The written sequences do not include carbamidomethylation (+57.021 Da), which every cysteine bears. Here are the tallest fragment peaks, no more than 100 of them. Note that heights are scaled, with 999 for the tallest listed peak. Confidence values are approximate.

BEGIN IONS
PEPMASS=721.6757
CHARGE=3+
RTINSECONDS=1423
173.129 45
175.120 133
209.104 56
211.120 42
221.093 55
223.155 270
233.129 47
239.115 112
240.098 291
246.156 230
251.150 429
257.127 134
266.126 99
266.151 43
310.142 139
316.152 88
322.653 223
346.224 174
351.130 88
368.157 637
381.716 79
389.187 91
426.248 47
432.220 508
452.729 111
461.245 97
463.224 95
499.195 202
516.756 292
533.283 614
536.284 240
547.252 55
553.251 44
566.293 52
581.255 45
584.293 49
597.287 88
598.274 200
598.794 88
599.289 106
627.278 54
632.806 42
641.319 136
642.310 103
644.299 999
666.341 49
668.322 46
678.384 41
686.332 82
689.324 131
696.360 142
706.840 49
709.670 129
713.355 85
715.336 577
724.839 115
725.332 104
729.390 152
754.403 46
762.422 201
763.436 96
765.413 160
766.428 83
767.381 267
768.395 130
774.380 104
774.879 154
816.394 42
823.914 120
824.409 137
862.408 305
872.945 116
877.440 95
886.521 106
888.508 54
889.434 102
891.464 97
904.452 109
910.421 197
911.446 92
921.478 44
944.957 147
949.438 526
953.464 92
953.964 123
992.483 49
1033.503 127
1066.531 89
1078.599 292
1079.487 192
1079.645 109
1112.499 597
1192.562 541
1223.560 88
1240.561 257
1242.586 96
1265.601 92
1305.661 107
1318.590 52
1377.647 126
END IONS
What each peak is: {"y1": 175.12, "int AH": 209.10, "b2-H2O": 239.12, "b2-NH3": 240.10, "y2": 246.16, "b2": 257.13, "int HQ": 266.13, "y6(2+)": 322.65, "b3-NH3": 368.16, "y4": 432.22, "b8-H2O(2+)": 452.73, "b4-NH3": 499.20, "b9-H2O(2+)": 516.76, "y5": 547.25, "b5-H2O": 597.29, "b5-NH3": 598.27, "y6-NH3": 627.28, "y6": 644.30, "y12(2+)": 689.32, "b6-H2O": 696.36, "y7": 715.34, "y13(2+)": 724.84, "b7-H2O": 767.38, "y14(2+)": 774.38, "y14(2+) isotope": 774.88, "y15(2+)": 823.91, "y15(2+) isotope": 824.41, "y8": 862.41, "y16(2+)": 889.43, "b8-H2O": 904.45, "y9": 949.44, "y17(2+)": 953.46, "y17(2+) isotope": 953.96, "b9-NH3": 1033.50, "y10": 1112.50, "y11": 1240.56}
Peptide candidates:
- QQQMVVAHQYSFAPDGEAR picked at isotope +1 | 0.90
Modifications: none
Matched intensity: 52%
Bond coverage: 16 of 18
Protein: Tensin-3 (TNS3, Q68CZ2)
Precursor neutral mass: 2162.005 Da (M+1 peak)
Order taken from the database: G16-E17

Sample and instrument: Organism: Homo sapiens. Sample conditions: run type: fraction series; strain: Hep3B; material: cells; health: hepatocellular carcinoma; method: Q Exactive, data-dependent LC-MS/MS; fraction: fraction 3. Fragment ions were generated by HCD.